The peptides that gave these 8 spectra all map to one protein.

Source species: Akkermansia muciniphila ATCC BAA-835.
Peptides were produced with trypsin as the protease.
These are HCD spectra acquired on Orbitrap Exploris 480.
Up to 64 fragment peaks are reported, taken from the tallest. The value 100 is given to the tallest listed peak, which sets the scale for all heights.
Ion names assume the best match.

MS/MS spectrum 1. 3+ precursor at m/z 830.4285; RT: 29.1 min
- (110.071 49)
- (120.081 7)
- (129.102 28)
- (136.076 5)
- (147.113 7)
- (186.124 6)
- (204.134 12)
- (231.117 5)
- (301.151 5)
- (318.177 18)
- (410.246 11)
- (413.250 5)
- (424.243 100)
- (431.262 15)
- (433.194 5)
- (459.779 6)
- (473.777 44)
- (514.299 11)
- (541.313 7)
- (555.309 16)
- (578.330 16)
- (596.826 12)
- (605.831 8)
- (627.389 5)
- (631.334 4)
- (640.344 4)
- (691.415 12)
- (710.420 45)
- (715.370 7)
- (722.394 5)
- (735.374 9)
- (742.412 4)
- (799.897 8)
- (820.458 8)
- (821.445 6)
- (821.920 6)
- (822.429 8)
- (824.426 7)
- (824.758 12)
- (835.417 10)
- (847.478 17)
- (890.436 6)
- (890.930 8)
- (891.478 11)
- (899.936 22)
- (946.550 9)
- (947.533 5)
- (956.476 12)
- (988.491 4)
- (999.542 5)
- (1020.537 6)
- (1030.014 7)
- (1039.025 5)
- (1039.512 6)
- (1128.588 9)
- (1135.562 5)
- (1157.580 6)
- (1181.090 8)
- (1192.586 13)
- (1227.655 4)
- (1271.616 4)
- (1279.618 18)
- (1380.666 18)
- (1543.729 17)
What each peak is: 147.113 (y1 +K) | 204.134 (y2 +G) | 318.177 (y3 +N) | 431.262 (y4 +L) | 578.330 (y5 +F) | 691.415 (y6 +L) | 820.458 (y7 +E) | 1020.537 (y9 +EA) | 1135.562 (y10 +D) | 1192.586 (y11 +G) | 1279.618 (y12 +S) | 1380.666 (y13 +T) | 1543.729 (y14 +Y) | 890.436 (y16^2 +HV) | 988.491 (y18^2 +PV) | 1039.025 (y19^2 +T) | 1181.090 (y22^2 +GQV) | 186.124 (b2 +KG) | 413.250 (b4 +QV) | 514.299 (b5 +T) | 710.420 (b7 +PV) | 847.478 (b8 +H) | 424.243 (b8^2) | 946.550 (b9 +V) | 473.777 (b9^2) | 555.309 (b10^2 +Y) | 605.831 (b11^2 +T) | 735.374 (b14^2 +SGD) | 799.897 (b15^2 +E) | 835.417 (b16^2 +A) | 899.936 (b17^2 +E) | 956.476 (b18^2 +L) | 1030.014 (b19^2 +F) | 129.102 (y1-H2O) | 301.151 (y3-NH3) | 596.826 (b11-H2O^2) | 640.344 (b12-H2O^2) | 890.930 (b17-H2O^2) | 824.426 (parent-H2O^3) | 824.758 (parent-NH3^3) | 110.071 (imm H) | 120.081 (imm F) | 136.076 (imm Y)
Top candidate: KGQVTPVHVYTSGDEAELFLNGK
Confidence: near certain, 99%

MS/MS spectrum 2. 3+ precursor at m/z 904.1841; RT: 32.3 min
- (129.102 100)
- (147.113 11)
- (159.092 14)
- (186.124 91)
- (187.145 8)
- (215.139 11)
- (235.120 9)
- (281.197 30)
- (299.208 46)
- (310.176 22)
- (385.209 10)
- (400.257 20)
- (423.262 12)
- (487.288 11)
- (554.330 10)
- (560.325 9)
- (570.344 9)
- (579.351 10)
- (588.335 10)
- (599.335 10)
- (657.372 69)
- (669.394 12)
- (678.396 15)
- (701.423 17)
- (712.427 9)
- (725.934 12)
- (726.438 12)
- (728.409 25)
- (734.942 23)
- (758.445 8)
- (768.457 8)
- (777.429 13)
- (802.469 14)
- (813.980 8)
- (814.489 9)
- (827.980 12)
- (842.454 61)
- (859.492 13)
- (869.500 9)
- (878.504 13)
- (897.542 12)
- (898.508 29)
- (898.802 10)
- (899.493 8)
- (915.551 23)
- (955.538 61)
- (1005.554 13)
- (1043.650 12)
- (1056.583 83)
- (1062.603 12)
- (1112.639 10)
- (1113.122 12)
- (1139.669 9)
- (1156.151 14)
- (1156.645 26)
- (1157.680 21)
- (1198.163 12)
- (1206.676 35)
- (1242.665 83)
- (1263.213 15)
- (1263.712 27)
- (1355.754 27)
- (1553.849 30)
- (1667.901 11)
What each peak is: 147.113 (y1 +K) | 310.176 (y2 +Y) | 423.262 (y3 +L) | 560.325 (y4 +H) | 657.372 (y5 +P) | 728.409 (y6 +A) | 842.454 (y7 +N) | 955.538 (y8 +L) | 1056.583 (y9 +T) | 1242.665 (y10 +W) | 1355.754 (y11 +L) | 1553.849 (y13 +PT) | 777.429 (y13^2) | 1667.901 (y14 +N) | 898.508 (y15^2 +K) | 1005.554 (y17^2 +TL) | 1112.639 (y19^2 +TL) | 1156.151 (y20^2 +S) | 1206.676 (y21^2 +T) | 1263.213 (y22^2 +I) | 186.124 (b2 +GK) | 299.208 (b3 +I) | 400.257 (b4 +T) | 487.288 (b5 +S) | 588.335 (b6 +T) | 701.423 (b7 +L) | 802.469 (b8 +T) | 915.551 (b9 +L) | 1043.650 (b10 +K) | 1157.680 (b11 +N) | 579.351 (b11^2) | 678.396 (b13^2 +PT) | 734.942 (b14^2 +L) | 827.980 (b15^2 +W) | 878.504 (b16^2 +T) | 129.102 (y1-H2O) | 1198.163 (y21-NH3^2) | 281.197 (b3-H2O) | 897.542 (b9-H2O) | 1139.669 (b11-H2O) | 570.344 (b11-H2O^2) | 669.394 (b13-H2O^2) | 725.934 (b14-H2O^2) | 726.438 (b14-NH3^2) | 869.500 (b16-H2O^2) | 187.145 (int IT-CO) | 215.139 (int IT) | 235.120 (int PH) | 159.092 (imm W) | 1156.645 (y20^2 M+1) | 1263.712 (y22^2 M+1)
Top candidate: GKITSTLTLKNPTLWTLNAPHLYK
Confidence: near certain, 99%

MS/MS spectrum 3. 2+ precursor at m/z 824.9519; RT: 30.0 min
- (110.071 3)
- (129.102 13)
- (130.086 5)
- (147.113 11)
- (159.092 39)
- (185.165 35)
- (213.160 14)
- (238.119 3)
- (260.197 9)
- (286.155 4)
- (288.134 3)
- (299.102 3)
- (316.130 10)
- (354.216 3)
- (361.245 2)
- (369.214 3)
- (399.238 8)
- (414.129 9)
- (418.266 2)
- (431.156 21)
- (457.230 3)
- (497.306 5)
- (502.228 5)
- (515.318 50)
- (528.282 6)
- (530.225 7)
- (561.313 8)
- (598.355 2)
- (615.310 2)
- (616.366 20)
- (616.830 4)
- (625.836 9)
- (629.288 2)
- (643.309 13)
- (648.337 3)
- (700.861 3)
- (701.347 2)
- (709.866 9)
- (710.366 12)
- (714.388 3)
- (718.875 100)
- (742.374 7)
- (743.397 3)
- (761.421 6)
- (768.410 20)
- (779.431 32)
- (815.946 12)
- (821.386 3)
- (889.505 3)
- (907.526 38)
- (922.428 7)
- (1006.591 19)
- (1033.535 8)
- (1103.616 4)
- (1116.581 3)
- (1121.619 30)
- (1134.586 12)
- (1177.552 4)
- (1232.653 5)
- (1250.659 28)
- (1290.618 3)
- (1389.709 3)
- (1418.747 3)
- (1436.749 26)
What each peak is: 147.113 (y1 +K) | 260.197 (y2 +L) | 361.245 (y3 +T) | 418.266 (y4 +G) | 515.318 (y5 +P) | 616.366 (y6 +T) | 779.431 (y7 +Y) | 907.526 (y8 +K) | 1006.591 (y9 +V) | 1121.619 (y10 +D) | 561.313 (y10^2) | 1250.659 (y11 +E) | 625.836 (y11^2) | 1436.749 (y12 +W) | 718.875 (y12^2) | 768.410 (y13^2 +V) | 213.160 (b2 +LV) | 399.238 (b3 +W) | 528.282 (b4 +E) | 643.309 (b5 +D) | 742.374 (b6 +V) | 1033.535 (b8 +KY) | 1134.586 (b9 +T) | 1389.709 (b12 +PGT) | 129.102 (y1-H2O) | 130.086 (y1-NH3) | 497.306 (y5-H2O) | 598.355 (y6-H2O) | 761.421 (y7-H2O) | 1103.616 (y10-H2O) | 1232.653 (y11-H2O) | 616.830 (y11-H2O^2) | 709.866 (y12-H2O^2) | 710.366 (y12-NH3^2) | 1116.581 (b9-H2O) | 185.165 (a2) | 615.310 (a5) | 815.946 (parent-H2O^2) | 286.155 (int VW) | 288.134 (int WE-CO) | 316.130 (int WE) | 369.214 (int PGTL) | 431.156 (int WED) | 530.225 (int VWED) | 159.092 (imm W)
Top candidate: LVWEDVKYTPGTLK
Confidence: near certain, 99%

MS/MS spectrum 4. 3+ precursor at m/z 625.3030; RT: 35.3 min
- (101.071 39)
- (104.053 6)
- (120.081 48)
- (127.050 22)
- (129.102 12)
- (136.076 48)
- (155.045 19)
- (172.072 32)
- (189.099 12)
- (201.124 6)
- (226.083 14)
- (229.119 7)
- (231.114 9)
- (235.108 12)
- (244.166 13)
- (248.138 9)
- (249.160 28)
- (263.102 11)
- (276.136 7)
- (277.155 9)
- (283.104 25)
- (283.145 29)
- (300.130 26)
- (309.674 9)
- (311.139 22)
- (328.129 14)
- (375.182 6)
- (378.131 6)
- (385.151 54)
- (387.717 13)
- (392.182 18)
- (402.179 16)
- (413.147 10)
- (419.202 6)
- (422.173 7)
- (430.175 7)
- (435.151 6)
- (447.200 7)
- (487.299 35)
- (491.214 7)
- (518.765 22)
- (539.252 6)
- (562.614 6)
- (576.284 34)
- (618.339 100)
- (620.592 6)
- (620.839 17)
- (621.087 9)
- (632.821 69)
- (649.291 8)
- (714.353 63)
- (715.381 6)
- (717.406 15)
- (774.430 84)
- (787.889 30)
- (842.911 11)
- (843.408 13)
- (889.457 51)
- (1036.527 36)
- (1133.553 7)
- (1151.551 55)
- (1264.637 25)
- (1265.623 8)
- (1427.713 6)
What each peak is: 244.166 (y2 +PK) | 487.299 (y4 +SR) | 618.339 (y5 +M) | 309.674 (y5^2) | 717.406 (y6 +V) | 774.430 (y7 +G) | 387.717 (y7^2) | 889.457 (y8 +D) | 1036.527 (y9 +F) | 518.765 (y9^2) | 1151.551 (y10 +D) | 576.284 (y10^2) | 1264.637 (y11 +L) | 632.821 (y11^2) | 1427.713 (y12 +Y) | 714.353 (y12^2) | 787.889 (y13^2 +F) | 172.072 (b2 +GN) | 300.130 (b3 +Q) | 447.200 (b4 +F) | 129.102 (y1-H2O) | 842.911 (y14-H2O^2) | 843.408 (y14-NH3^2) | 155.045 (b2-NH3) | 283.104 (b3-NH3) | 430.175 (b4-NH3) | 419.202 (a4) | 201.124 (int LD-CO) | 229.119 (int LD) | 231.114 (int VM) | 235.108 (int DF-CO) | 248.138 (int QF-CO) | 249.160 (int YL-CO) | 263.102 (int DF) | 276.136 (int QF) | 277.155 (int YL) | 283.145 (int FY-CO) | 311.139 (int FY) | 375.182 (int MSR) | 378.131 (int DFD) | 392.182 (int YLD) | 435.151 (int DFDG) | 491.214 (int LDFD) | 539.252 (int FYLD) | 101.071 (imm Q) | 104.053 (imm M) | 120.081 (imm F) | 136.076 (imm Y)
Top candidate: GNQFYLDFDGVMSRPK
Confidence: near certain, 99%

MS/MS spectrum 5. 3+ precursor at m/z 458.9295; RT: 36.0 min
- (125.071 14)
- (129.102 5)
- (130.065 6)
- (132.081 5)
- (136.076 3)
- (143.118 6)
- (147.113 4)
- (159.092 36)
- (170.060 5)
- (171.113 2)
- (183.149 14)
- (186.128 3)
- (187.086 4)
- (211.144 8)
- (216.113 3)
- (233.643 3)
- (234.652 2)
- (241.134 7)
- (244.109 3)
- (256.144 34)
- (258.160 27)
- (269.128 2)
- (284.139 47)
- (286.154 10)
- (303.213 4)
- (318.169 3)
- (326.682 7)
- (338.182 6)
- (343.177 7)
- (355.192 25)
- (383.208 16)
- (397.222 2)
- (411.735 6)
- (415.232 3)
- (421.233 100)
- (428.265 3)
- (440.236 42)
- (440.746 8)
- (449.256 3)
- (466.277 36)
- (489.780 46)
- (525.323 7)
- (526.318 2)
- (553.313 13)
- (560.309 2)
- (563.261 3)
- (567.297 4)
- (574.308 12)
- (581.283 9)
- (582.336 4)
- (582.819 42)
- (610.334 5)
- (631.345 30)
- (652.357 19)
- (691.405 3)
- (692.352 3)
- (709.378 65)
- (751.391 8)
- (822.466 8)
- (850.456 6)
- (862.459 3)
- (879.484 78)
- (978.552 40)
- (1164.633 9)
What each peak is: 147.113 (y1 +K) | 303.213 (y2 +R) | 466.277 (y3 +Y) | 233.643 (y3^2) | 652.357 (y4 +W) | 326.682 (y4^2) | 709.378 (y5 +G) | 355.192 (y5^2) | 822.466 (y6 +I) | 411.735 (y6^2) | 879.484 (y7 +G) | 978.552 (y8 +V) | 489.780 (y8^2) | 1164.633 (y9 +W) | 582.819 (y9^2) | 631.345 (y10^2 +P) | 421.233 (y10^3) | 211.144 (b2 +LP) | 397.222 (b3 +W) | 553.313 (b5 +VG) | 129.102 (y1-H2O) | 318.169 (y4-NH3^2) | 692.352 (y5-NH3) | 862.459 (y7-NH3) | 574.308 (y9-NH3^2) | 183.149 (a2) | 143.118 (int GI-CO) | 171.113 (int GI) | 216.113 (int GW-CO) | 244.109 (int GW) | 256.144 (int PW-CO) | 258.160 (int WV-CO) | 284.139 (int PW) | 286.154 (int WV) | 343.177 (int WVG) | 383.208 (int PWV) | 610.334 (int PWVGIG) | 136.076 (imm Y) | 159.092 (imm W)
Top candidate: LPWVGIGWYRK
Confidence: near certain, 99%

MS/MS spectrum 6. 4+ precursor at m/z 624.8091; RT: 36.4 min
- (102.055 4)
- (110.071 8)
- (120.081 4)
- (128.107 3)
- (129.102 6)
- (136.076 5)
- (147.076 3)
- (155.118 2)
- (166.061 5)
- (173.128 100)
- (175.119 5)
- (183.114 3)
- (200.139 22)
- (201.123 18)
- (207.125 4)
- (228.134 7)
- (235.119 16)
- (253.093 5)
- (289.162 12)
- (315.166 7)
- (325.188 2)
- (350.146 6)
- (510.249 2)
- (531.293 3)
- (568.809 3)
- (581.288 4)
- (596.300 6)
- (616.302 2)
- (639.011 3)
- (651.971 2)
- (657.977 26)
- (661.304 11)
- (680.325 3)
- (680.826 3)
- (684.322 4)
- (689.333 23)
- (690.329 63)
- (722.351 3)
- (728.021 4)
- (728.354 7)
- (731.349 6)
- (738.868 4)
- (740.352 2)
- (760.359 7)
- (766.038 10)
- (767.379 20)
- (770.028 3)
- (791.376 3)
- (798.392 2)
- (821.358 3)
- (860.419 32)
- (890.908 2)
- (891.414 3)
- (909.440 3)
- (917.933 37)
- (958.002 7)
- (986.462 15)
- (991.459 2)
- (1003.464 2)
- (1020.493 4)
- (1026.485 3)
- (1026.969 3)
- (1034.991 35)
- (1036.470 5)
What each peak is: 175.119 (y1 +R) | 289.162 (y2 +N) | 531.293 (y4 +IE) | 791.376 (y6 +ME) | 596.300 (y9^2 +PFR) | 689.333 (y11^2 +EG) | 738.868 (y12^2 +V) | 767.379 (y13^2 +G) | 860.419 (y14^2 +W) | 917.933 (y15^2 +D) | 986.462 (y16^2 +H) | 657.977 (y16^3) | 1034.991 (y17^2 +P) | 690.329 (y17^3) | 728.021 (y18^3 +L) | 766.038 (y19^3 +N) | 201.123 (b2 +SL) | 315.166 (b3 +N) | 1020.493 (b9) | 680.325 (y11-H2O^2) | 680.826 (y11-NH3^2) | 1026.485 (y17-NH3^2) | 183.114 (b2-H2O) | 760.359 (b7-NH3) | 1003.464 (b9-NH3) | 173.128 (a2) | 200.139 (int LN-CO) | 207.125 (int PH-CO) | 228.134 (int LN) | 235.119 (int PH) | 253.093 (int HD) | 325.188 (int NLP) | 350.146 (int PHD) | 102.055 (imm E) | 110.071 (imm H) | 120.081 (imm F) | 728.354 (y18^3 M+1)
Top candidate: SLNLPHDWGVEGPFRMEIENR
Confidence: near certain, 99%

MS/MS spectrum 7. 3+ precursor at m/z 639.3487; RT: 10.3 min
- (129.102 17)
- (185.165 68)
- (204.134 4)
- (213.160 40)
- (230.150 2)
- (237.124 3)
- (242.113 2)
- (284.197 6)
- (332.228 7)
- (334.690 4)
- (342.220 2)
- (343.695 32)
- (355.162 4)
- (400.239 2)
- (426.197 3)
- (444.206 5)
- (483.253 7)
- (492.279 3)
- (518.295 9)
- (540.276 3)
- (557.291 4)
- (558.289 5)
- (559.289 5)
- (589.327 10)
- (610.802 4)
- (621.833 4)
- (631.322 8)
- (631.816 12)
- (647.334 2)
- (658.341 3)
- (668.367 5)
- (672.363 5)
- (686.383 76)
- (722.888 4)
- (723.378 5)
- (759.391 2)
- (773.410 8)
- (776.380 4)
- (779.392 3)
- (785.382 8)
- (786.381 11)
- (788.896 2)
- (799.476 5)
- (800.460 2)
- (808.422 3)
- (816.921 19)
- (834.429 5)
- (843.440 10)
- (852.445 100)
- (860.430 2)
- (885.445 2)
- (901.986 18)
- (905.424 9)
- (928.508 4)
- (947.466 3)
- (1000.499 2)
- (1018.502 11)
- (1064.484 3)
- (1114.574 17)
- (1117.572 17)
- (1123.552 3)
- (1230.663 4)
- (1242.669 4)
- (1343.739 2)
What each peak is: 204.134 (y2 +GK) | 332.228 (y3 +K) | 518.295 (y5 +GE) | 589.327 (y6 +A) | 686.383 (y7 +P) | 343.695 (y7^2) | 799.476 (y8 +I) | 400.239 (y8^2) | 928.508 (y9 +E) | 1114.574 (y11 +GE) | 1242.669 (y12 +K) | 621.833 (y12^2) | 1343.739 (y13 +T) | 672.363 (y13^2) | 722.888 (y14^2 +T) | 773.410 (y15^2 +T) | 816.921 (y16^2 +S) | 852.445 (y17^2 +A) | 901.986 (y18^2 +V) | 213.160 (b2 +IV) | 284.197 (b3 +A) | 1117.572 (b11) | 559.289 (b11^2) | 1230.663 (b12 +I) | 129.102 (y1-H2O) | 668.367 (y7-H2O) | 334.690 (y7-H2O^2) | 808.422 (y16-NH3^2) | 843.440 (y17-H2O^2) | 185.165 (a2) | 230.150 (int TK) | 355.162 (int PAGE) | 444.206 (int KGEE) | 483.253 (int PAGEK) | 540.276 (int PAGEKG)
Top candidate: IVASTTTKGEEIPAGEKGK
Confidence: near certain, 99%

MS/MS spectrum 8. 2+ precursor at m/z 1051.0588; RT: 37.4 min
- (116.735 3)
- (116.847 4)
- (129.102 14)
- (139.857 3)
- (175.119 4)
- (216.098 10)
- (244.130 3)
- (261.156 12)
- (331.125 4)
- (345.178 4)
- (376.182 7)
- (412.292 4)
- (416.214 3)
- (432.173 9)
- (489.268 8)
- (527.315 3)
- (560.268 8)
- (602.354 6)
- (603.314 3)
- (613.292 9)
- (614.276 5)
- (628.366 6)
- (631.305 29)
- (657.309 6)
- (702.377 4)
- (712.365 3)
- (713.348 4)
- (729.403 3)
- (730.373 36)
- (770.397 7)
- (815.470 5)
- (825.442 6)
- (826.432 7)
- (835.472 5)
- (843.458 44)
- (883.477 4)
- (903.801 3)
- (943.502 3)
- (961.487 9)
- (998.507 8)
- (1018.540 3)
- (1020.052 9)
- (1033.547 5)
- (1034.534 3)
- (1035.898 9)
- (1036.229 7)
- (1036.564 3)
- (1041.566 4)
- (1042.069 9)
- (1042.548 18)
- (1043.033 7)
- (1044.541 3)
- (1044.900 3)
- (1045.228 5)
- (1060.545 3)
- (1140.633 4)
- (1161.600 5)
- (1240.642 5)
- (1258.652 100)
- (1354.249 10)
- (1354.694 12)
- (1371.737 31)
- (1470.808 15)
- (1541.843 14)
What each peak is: 261.156 (y3 +GGK) | 376.182 (y4 +D) | 489.268 (y5 +L) | 602.354 (y6 +I) | 961.487 (y9 +TEE) | 1060.545 (y10 +V) | 1161.600 (y11 +T) | 1258.652 (y12 +P) | 1371.737 (y13 +I) | 1470.808 (y14 +V) | 1541.843 (y15 +A) | 835.472 (y16^2 +K) | 943.502 (y18^2 +TD) | 216.098 (b2 +NT) | 432.173 (b4 +TD) | 560.268 (b5 +K) | 631.305 (b6 +A) | 730.373 (b7 +V) | 843.458 (b8 +I) | 1041.566 (b10 +PT) | 1140.633 (b11 +V) | 129.102 (y1-H2O) | 244.130 (y3-NH3) | 1240.642 (y12-H2O) | 613.292 (b6-H2O) | 614.276 (b6-NH3) | 712.365 (b7-H2O) | 713.348 (b7-NH3) | 825.442 (b8-H2O) | 826.432 (b8-NH3) | 603.314 (a6) | 702.377 (a7) | 1042.548 (parent-NH3^2) | 345.178 (int TDK) | 412.292 (int KAVI) | 416.214 (int TDKA) | 657.309 (int PTVTEE)
Top candidate: NTTDKAVIPTVTEEILDGGK
Confidence: near certain, 99%

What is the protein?
Glycoside hydrolase family 2 sugar binding (Amuc_0290, B2UMS6).

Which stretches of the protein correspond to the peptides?
SLNLPHDWGVEGPFRMEIENR (213-233), LPWVGIGWYRK (237-247), GNQFYLDFDGVMSRPK (257-272), NTTDKAVIPTVTEEILDGGK (366-385), IVASTTTKGEEIPAGEKGK (386-404), GKITSTLTLKNPTLWTLNAPHLYK (403-426), KGQVTPVHVYTSGDEAELFLNGK (797-819), LVWEDVKYTPGTLK (836-849).

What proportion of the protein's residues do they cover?
Sequence coverage: 146/986 residues, 15%.